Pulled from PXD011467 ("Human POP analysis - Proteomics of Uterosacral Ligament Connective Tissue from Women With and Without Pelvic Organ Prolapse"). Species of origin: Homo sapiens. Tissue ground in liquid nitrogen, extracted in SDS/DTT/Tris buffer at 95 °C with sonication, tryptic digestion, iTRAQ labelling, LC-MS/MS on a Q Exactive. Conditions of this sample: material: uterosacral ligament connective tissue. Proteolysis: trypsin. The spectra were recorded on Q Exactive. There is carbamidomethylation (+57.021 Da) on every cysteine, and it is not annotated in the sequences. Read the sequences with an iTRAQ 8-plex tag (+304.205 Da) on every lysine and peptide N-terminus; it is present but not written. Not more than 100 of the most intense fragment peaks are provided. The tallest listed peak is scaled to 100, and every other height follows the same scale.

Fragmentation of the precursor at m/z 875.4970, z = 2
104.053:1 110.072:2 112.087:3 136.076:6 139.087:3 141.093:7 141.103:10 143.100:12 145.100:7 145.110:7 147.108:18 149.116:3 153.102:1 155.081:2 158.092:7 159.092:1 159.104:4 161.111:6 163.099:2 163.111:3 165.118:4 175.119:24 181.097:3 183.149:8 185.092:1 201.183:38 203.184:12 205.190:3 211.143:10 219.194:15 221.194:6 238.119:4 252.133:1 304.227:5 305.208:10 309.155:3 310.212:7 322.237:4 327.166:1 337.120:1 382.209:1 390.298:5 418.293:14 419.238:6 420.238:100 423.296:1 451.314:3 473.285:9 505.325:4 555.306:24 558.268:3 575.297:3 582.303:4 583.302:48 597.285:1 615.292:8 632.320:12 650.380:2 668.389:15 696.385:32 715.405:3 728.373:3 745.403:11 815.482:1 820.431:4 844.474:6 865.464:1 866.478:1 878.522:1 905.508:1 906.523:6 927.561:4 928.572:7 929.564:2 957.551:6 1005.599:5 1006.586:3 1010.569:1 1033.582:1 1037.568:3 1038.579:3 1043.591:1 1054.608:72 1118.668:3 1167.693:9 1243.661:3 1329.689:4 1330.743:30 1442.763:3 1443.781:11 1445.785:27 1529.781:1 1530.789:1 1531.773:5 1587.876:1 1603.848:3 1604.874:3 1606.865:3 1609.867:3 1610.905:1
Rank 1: DYLPLVLGPTAMR
Match confidence: 0.99
Calculated mass: 1748.9802 Da | Mass error: -0.4 ppm | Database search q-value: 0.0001 | Protein's organism: Homo sapiens | Observed mass: 1748.979 Da | Order not fixed by the main ion series: P9-M12
Fragment ions:
104.053: imm. M
112.087: imm. R-NH3
136.076: imm. Y
155.081: GP internal
158.092: y1-NH3
175.119: y1
183.149: LP-CO internal
211.143: LP internal
310.212: PLV internal
327.166: GPTA internal
420.238: b1
423.296: LPLV internal
555.306: a2
558.268: y5-NH3
575.297: y5
583.302: b2
615.292: y6-NH3
632.320: y6
668.389: a3
696.385: b3
728.373: y7-NH3
745.403: y7
844.474: y8
906.523: b5
957.551: y9
1005.599: b6
1037.568: y10-NH3
1038.579: y10-NH3 isotope
1054.608: y10
1118.668: b7
1167.693: y11
1330.743: y12
Probably co-isolated: LSAEDLVLEGAGLR (2+), giving y5 473.285, b2 505.325, y7 715.405, b5 820.431, y9 927.561